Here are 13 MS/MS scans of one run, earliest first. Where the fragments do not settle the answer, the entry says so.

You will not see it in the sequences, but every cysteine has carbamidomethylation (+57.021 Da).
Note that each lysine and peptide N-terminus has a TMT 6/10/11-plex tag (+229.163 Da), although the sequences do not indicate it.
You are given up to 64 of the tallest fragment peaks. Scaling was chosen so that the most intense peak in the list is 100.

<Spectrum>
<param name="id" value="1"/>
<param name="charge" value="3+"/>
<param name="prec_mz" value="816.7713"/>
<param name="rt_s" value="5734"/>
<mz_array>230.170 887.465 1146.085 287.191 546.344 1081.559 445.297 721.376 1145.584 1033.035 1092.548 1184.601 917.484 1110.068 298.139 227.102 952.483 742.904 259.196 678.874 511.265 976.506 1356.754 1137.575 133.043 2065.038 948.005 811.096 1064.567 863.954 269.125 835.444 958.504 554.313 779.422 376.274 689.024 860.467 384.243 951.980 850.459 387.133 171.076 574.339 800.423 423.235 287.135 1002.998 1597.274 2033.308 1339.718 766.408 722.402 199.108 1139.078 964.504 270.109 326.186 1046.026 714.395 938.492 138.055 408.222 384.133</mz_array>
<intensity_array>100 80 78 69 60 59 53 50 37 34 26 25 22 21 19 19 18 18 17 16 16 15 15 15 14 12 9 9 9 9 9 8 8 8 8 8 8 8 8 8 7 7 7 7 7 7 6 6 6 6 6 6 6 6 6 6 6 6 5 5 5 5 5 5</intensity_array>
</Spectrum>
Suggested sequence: GPP(+15.99)GPAGANGAP(+15.99)GLRGGAGEP(+15.99)GK (likely)
Fragment matches: int P(+15.99)G 171.076 | intact tag 230.170 | a1 259.196 | b1 287.191 | y1 376.274 | b2 384.243 | y3 546.344 | b4 554.313 | y12^2 678.874 | y21^3 689.024 | y13^2 714.395 | y22^3 721.376 | b6 722.402 | y14^2 742.904 | b15^2 766.408 | b7 779.422 | precursor-NH3^3 811.096 | y16^2 835.444 | b8 850.459 | y7 860.467 | y17^2 863.954 | b19^2 887.465 | y8 917.484 | y19^2 948.005 | b20^2 951.980 | b9 964.504 | y20^2 976.506 | y21^2 1033.035 | y22^2 1081.559 | y12-NH3 1339.718 | y12 1356.754 | y21 2065.038

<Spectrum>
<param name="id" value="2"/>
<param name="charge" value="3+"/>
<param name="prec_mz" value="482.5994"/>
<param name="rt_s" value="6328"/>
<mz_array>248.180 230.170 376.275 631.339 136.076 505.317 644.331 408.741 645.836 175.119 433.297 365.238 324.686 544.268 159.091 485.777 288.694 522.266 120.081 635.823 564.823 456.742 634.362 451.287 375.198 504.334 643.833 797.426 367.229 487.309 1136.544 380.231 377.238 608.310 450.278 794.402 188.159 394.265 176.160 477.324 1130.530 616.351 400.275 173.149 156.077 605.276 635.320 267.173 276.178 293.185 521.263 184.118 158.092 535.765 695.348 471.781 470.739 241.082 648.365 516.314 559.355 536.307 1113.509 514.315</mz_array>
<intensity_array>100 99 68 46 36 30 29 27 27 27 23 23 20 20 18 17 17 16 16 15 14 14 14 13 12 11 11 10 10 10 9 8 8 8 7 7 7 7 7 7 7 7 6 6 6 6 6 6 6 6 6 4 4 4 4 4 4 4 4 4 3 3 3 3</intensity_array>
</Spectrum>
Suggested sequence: FRDYEEK with an M+1 precursor (near certain)
Fragment matches: immonium F 120.081 | immonium Y 136.076 | intact tag 230.170 | b2^2 267.173 | b3^2 324.686 | y1 376.275 | b1 377.238 | b5^2 470.739 | y2-H2O 487.309 | y2 505.317 | b2-NH3 516.314 | y3-H2O 616.351 | b3-NH3 631.339 | y3 634.362 | b3 648.365 | b4-NH3 794.402 | y4 797.426

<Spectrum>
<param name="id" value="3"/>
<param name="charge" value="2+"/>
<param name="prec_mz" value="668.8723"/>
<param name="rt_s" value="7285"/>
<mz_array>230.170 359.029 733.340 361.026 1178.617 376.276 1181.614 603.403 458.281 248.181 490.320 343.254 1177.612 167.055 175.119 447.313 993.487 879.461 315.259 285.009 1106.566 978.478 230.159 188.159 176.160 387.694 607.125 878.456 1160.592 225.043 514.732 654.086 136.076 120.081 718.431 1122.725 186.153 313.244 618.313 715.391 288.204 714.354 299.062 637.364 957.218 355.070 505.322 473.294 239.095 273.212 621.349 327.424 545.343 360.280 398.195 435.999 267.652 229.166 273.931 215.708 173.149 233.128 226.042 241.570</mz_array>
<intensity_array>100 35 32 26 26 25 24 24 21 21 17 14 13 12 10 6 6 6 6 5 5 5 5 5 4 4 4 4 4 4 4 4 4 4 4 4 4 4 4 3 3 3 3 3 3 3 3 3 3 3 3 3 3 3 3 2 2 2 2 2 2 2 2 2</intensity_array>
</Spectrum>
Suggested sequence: LDCDINK with an M+1 precursor (near certain)
Fragment matches: intact tag 230.170 | a1 315.259 | b1 343.254 | y1 376.276 | b2 458.281 | y2-NH3 473.294 | y2 490.320 | y3 603.403 | b3 618.313 | y4 718.431 | b4 733.340 | y5 878.456 | y5+i 879.461 | y6 993.487

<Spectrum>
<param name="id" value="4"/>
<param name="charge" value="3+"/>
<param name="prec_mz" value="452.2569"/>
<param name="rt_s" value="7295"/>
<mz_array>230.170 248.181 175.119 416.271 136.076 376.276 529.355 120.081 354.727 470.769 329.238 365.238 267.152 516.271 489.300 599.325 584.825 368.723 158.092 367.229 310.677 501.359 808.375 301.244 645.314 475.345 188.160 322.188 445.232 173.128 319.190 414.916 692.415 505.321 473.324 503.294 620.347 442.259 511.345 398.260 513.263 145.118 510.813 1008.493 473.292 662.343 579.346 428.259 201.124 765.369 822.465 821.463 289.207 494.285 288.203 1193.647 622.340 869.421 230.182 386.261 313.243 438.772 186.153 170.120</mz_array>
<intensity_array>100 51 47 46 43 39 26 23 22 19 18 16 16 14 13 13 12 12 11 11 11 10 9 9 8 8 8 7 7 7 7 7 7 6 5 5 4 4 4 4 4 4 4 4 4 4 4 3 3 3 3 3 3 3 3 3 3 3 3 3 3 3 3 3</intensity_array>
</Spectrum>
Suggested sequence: VSIYEAMRR with an M+1 precursor (near certain)
Fragment matches: immonium Y 136.076 | y1-NH3 158.092 | y1 175.119 | intact tag 230.170 | y4^2 267.152 | a1 301.244 | b1 329.238 | b2-H2O 398.260 | b2 416.271 | y3-NH3 445.232 | a3 501.359 | b3-H2O 511.345 | y8^2 513.263 | y4-NH3 516.271 | b3 529.355 | y5-NH3 645.314 | y5 662.343 | b4 692.415 | y6-NH3 808.375 | b5 821.463 | b5+i 822.465 | y8-NH3 1008.493

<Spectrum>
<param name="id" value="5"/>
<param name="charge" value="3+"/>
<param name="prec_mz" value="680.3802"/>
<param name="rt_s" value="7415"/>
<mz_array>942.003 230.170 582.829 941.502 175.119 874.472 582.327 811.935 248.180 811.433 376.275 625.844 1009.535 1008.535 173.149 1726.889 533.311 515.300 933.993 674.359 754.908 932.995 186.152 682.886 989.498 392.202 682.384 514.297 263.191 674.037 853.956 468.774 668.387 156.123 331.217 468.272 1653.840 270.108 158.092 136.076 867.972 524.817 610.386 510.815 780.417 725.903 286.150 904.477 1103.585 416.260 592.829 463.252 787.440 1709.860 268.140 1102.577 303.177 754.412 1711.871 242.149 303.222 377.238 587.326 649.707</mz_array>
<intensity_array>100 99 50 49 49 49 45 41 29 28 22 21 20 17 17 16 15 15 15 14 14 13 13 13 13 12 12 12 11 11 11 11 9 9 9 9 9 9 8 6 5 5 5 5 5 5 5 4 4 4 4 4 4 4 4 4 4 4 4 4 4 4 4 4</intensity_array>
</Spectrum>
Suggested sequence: TCSKLDSISGNLQR with an M+2 precursor (near certain)
Fragment matches: y1-NH3 158.092 | y1 175.119 | intact tag 230.170 | y2-NH3 286.150 | y2 303.177 | a1 303.222 | b1 331.217 | y3 416.260 | a2 463.252 | b4^2 468.272 | b4^2+i 468.774 | b5^2 524.817 | b6^2 582.327 | b6^2+i 582.829 | y5 587.326 | b7^2 625.844 | precursor-NH3^3 674.037 | y6 674.359 | b8^2 682.384 | b8^2+i 682.886 | b9^2 725.903 | b10^2 754.412 | b10^2+i 754.908 | y7 787.440 | b11^2 811.433 | b11^2+i 811.935 | y13^2 853.956 | b12^2 867.972 | y8 874.472 | y9 989.498 | y10 1102.577 | y10+i 1103.585

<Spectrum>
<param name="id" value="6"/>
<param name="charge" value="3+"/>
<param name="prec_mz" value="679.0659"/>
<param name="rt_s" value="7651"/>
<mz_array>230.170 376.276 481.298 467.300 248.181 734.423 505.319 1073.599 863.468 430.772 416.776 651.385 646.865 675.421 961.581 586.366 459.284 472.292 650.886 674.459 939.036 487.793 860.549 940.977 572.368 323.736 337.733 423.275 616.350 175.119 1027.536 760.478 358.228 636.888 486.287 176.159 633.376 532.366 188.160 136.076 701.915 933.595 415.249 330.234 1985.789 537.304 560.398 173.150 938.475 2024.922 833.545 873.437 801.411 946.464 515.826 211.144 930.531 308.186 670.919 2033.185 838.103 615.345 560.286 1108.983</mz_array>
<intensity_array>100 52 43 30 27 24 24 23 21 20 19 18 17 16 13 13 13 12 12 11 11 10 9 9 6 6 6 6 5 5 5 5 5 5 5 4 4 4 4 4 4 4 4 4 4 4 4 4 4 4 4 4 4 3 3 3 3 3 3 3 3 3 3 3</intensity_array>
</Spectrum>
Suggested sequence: SKWTPLETQEK with an M+1 precursor (near certain)
Fragment matches: int PL 211.144 | intact tag 230.170 | y3-H2O^2 308.186 | b2^2 337.733 | y1 376.276 | b3^2 430.772 | b4-H2O^2 472.292 | b4^2 481.298 | y2 505.319 | y7^2 537.304 | b6^2 586.366 | y3-NH3 616.350 | y3 633.376 | b7^2 650.886 | b7^2+i 651.385 | b2 674.459 | y4 734.423 | y5 863.468 | a4 933.595 | b4 961.581 | y7 1073.599

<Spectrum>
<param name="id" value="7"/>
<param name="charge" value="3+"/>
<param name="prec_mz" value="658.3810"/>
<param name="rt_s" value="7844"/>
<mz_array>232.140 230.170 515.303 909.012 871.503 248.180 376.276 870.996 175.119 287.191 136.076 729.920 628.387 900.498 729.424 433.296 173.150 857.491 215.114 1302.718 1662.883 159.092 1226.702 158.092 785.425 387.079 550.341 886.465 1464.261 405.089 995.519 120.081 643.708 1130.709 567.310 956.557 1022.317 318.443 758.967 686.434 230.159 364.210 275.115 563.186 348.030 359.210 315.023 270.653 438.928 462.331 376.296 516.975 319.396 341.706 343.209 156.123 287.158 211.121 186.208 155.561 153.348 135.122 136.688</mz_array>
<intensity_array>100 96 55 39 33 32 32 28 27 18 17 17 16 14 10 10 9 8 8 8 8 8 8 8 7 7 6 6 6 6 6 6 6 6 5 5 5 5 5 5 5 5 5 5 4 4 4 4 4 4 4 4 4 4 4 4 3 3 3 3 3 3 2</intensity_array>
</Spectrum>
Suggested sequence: GIDLTQVKGTGPDGR with an M+1 precursor (near certain)
Fragment matches: y1-NH3 158.092 | y1 175.119 | y2-NH3 215.114 | intact tag 230.170 | y2 232.140 | b1 287.191 | b3 515.303 | b4 628.387 | int TQVK 686.434 | b5 729.424 | b6 857.491 | b13^2 870.996 | b13^2+i 871.503 | b7 956.557

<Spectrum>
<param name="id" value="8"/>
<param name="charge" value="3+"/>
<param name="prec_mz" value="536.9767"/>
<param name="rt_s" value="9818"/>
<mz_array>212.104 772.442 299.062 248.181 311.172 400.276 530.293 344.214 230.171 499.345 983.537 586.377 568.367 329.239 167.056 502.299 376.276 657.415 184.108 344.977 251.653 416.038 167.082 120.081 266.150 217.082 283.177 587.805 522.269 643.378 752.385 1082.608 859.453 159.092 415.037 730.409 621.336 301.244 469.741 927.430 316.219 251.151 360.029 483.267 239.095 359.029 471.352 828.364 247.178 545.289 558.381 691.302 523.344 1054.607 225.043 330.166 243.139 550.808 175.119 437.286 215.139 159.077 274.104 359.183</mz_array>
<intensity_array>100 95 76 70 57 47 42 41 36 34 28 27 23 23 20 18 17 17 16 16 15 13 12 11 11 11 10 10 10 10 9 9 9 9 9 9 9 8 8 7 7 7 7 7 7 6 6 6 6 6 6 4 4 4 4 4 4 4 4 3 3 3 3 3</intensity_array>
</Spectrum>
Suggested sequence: VAVSADPNVPNVVV (near certain)
Fragment matches: intact tag 230.171 | int SAD 274.104 | a1 301.244 | int PNV 311.172 | b1 329.239 | b2 400.276 | a3 471.352 | b3 499.345 | int PNVPN 522.269 | a4 558.381 | b4-H2O 568.367 | b4 586.377 | int PNVPNV 621.336 | b5 657.415 | b6 772.442 | b8 983.537 | a9 1054.607 | b9 1082.608

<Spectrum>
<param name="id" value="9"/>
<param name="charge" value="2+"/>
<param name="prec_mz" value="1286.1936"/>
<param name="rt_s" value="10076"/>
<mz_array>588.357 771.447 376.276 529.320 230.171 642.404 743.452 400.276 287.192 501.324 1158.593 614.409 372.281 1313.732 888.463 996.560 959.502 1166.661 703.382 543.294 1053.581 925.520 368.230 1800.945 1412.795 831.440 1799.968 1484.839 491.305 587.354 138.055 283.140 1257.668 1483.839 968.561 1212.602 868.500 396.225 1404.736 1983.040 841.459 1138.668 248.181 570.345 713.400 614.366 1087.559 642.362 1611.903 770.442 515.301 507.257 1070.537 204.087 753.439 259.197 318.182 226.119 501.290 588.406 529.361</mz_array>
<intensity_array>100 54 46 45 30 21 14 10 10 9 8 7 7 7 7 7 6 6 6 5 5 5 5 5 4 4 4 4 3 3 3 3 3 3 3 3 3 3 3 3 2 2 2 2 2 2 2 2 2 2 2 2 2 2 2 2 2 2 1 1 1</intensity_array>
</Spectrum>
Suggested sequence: GLELEPGAGLFVAQAGGADPDK with an M+1 precursor (near certain)
Fragment matches: int PGA 226.119 | intact tag 230.171 | a1 259.197 | int PGAG 283.140 | b1 287.192 | int GLF 318.182 | a2 372.281 | y1 376.276 | int PGAGL 396.225 | b2 400.276 | y2 491.305 | a3 501.324 | b3 529.320 | int PGAGLF 543.294 | y3-H2O 570.345 | y3 588.357 | a4 614.409 | b4 642.404 | y4 703.382 | a5 743.452 | b5-H2O 753.439 | b5 771.447 | y6 831.440 | b6 868.500 | y7 888.463 | b7 925.520 | y8 959.502 | a8 968.561 | b8 996.560 | b9 1053.581 | y9-NH3 1070.537 | y9 1087.559 | a10 1138.668 | y10 1158.593 | b10 1166.661 | y11 1257.668 | b11 1313.732 | y12 1404.736 | b12 1412.795 | b13 1483.839 | b13+i 1484.839 | b14 1611.903 | y17 1799.968 | b19 1983.040

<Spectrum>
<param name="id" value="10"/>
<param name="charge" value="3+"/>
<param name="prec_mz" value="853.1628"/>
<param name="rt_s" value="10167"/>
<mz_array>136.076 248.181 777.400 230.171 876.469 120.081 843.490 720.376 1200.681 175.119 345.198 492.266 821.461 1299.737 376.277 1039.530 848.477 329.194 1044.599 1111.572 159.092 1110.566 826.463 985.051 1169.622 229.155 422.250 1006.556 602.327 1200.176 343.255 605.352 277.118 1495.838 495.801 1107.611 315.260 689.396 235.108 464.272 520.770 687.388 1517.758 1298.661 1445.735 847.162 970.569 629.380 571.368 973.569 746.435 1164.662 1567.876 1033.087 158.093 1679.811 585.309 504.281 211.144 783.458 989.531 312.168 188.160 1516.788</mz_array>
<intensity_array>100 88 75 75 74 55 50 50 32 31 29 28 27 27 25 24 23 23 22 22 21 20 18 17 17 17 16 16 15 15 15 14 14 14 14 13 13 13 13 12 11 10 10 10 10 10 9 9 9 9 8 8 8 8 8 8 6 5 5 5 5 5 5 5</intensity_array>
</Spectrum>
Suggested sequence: LSFSGLRAPVPASELLASGVLSR with an M+1 precursor (very likely)
Fragment matches: immonium F 120.081 | y1-NH3 158.093 | y1 175.119 | intact tag 230.171 | a1 315.260 | b1 343.255 | y7^2 345.198 | b7^2 495.801 | b10^2 629.380 | y7 689.396 | b14^2 821.461 | precursor-NH3^3 847.162 | b7-NH3 973.569 | b19-H2O^2 1033.087 | y10 1044.599 | y22^2 1107.611 | y13 1299.737 | y15 1495.838

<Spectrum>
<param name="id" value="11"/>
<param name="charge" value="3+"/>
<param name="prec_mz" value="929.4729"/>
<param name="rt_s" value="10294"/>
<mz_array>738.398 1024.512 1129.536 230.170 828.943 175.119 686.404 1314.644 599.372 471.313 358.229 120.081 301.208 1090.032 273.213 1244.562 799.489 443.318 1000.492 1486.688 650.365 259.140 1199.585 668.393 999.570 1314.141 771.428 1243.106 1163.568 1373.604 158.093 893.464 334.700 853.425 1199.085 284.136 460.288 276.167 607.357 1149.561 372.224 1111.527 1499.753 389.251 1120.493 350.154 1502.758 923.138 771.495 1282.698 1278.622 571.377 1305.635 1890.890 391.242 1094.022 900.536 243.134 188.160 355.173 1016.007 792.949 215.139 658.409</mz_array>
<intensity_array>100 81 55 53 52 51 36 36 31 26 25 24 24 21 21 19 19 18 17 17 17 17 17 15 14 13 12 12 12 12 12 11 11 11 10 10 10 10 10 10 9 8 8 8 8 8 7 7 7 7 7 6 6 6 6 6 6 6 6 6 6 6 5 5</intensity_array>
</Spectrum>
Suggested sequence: AGLQSLEASGRLEDEFDMFALTR with an M+1 precursor (near certain)
Fragment matches: immonium F 120.081 | y1-NH3 158.093 | y1 175.119 | int LT 215.139 | intact tag 230.170 | int LE 243.134 | y2-NH3 259.140 | a1 273.213 | y2 276.167 | b1 301.208 | int MFA 350.154 | b2 358.229 | y3-NH3 372.224 | y3 389.251 | a3 443.318 | y4 460.288 | b3 471.313 | a4 571.377 | b4 599.372 | y5 607.357 | b11^2 650.365 | a5 658.409 | b5-H2O 668.393 | b5 686.404 | y6 738.398 | b13^2 771.428 | a6 771.495 | b6 799.489 | b14^2 828.943 | y7 853.425 | b15^2 893.464 | precursor-H2O^3 923.138 | b8 999.570 | y8 1000.492 | b17-NH3^2 1016.007 | b17^2 1024.512 | b18^2 1090.032 | y19^2 1094.022 | y9-H2O 1111.527 | y9 1129.536 | b19^2 1163.568 | b20^2 1199.085 | b20^2+i 1199.585 | y22^2 1243.106 | y10 1244.562 | b11-NH3 1282.698 | y11 1373.604 | y12 1486.688

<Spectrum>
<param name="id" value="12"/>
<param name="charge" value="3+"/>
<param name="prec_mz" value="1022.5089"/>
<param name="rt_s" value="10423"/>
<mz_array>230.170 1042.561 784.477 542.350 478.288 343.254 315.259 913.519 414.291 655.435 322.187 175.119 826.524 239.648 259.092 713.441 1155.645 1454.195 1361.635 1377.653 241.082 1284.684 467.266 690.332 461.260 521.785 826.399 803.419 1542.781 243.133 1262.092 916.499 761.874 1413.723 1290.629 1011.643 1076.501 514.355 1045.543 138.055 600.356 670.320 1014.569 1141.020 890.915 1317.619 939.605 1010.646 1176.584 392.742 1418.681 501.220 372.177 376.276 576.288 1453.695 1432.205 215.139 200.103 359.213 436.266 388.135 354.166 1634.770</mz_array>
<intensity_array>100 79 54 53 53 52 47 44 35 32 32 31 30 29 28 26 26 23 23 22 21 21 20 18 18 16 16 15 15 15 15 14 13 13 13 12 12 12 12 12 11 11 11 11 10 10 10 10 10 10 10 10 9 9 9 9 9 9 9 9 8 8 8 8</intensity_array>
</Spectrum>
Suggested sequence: IAQLEEELEEEQSNMELLNDRFR with an M+1 precursor (near certain)
Fragment matches: y1 175.119 | int AQ 200.103 | int LE-CO 215.139 | intact tag 230.170 | y3^2 239.648 | int EE-H2O 241.082 | int LE 243.133 | int EE 259.092 | a1 315.259 | y2 322.187 | b1 343.254 | int LEE-H2O 354.166 | int LEE 372.177 | int EEE 388.135 | b2 414.291 | y3-NH3 461.260 | y7^2 467.266 | y3 478.288 | int LEEE 501.220 | a3 514.355 | b3 542.350 | y4-NH3 576.288 | b4 655.435 | y5-NH3 690.332 | y12^2 761.874 | b5 784.477 | y6-NH3 803.419 | y13^2 826.399 | y14^2 890.915 | b6 913.519 | y7-NH3 916.499 | a7 1014.569 | b7 1042.561 | y8-NH3 1045.543 | y17^2 1076.501 | y18^2 1141.020 | b8 1155.645 | y9-NH3 1176.584 | y20^2 1262.092 | b9 1284.684 | y10-NH3 1290.629 | y22^2 1361.635 | y11-NH3 1377.653 | b10 1413.723 | b11 1542.781 | y13-NH3 1634.770

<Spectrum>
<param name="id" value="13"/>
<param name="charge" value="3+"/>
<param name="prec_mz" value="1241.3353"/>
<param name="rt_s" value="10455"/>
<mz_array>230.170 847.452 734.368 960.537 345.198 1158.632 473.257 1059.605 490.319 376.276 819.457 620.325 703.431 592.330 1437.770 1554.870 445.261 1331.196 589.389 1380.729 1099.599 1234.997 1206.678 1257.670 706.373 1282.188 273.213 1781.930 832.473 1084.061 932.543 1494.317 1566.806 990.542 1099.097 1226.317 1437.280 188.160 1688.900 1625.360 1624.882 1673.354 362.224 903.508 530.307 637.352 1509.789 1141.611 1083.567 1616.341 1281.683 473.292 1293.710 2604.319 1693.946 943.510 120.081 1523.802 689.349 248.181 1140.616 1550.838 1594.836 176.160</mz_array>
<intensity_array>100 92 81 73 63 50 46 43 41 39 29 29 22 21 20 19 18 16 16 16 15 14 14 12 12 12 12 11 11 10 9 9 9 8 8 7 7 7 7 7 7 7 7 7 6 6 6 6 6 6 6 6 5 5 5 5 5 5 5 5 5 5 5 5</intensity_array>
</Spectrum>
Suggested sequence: DQFNLIVFSTEATQWRPSLVPASAENVNK with an M+2 precursor (near certain)
Fragment matches: immonium F 120.081 | intact tag 230.170 | b1 345.198 | y1 376.276 | a2 445.261 | b2 473.257 | y2-NH3 473.292 | y2 490.319 | y3 589.389 | a3 592.330 | b3 620.325 | y4 703.431 | a4 706.373 | b4 734.368 | a5 819.457 | y5 832.473 | b5 847.452 | y6 903.508 | a6 932.543 | b6-NH3 943.510 | b6 960.537 | y7 990.542 | b7 1059.605 | b16^2 1083.567 | b16^2+i 1084.061 | y18^2 1099.097 | y18^2+i 1099.599 | y9-H2O 1140.616 | y9-NH3 1141.611 | y9 1158.632 | b8 1206.678 | precursor-NH3^3 1234.997 | y21^2 1257.670 | b20^2 1281.683 | b20^2+i 1282.188 | b9 1293.710 | y22^2 1331.196 | y23^2 1380.729 | y24^2 1437.280 | y24^2+i 1437.770 | b11 1523.802 | y26^2 1550.838 | y13 1554.870 | b12 1594.836 | y14-NH3 1693.946

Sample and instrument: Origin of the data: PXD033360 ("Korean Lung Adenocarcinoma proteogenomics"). Origin (species): Homo sapiens. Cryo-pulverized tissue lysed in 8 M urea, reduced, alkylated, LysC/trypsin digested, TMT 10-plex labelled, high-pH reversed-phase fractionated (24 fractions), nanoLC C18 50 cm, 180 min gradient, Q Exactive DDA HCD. Proteins were cut into peptides with trypsin. The instrument in this experiment was Q Exactive; ions were fragmented by HCD.